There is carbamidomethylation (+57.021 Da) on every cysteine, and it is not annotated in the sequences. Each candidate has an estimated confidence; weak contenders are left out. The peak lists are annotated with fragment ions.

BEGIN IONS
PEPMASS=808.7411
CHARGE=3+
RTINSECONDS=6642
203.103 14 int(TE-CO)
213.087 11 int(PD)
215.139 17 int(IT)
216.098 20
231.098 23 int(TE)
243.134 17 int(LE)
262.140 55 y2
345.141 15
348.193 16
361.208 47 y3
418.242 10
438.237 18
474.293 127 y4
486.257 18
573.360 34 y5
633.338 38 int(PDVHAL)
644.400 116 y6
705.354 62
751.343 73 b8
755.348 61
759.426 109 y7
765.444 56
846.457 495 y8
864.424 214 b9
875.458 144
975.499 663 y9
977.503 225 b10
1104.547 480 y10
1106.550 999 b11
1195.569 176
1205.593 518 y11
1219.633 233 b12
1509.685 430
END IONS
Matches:
- GSSPDVHALLEITEESDAVLVDK (99%)
Matched intensity: 81%; Bond coverage: 14 of 22; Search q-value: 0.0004; Order not fixed by the main ion series: G1-A8, D22-K23
Probable second peptide in the scan: NTEISFILGQEFDEVTADDRK [z=3] - 216.098 -> b2; 345.141 -> b3; 418.242 -> y3; 705.354 -> y6; 1509.685 -> y13

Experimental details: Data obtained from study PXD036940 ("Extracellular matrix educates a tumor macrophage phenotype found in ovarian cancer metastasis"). The material is from Homo sapiens. The sample: clinical group: ovarian cancer metastasis; extract: ECM enrichment, urea solubilization, trypsin digest. The peptides result from digestion with trypsin. The mass spectrometer used for acquisition was Q Exactive.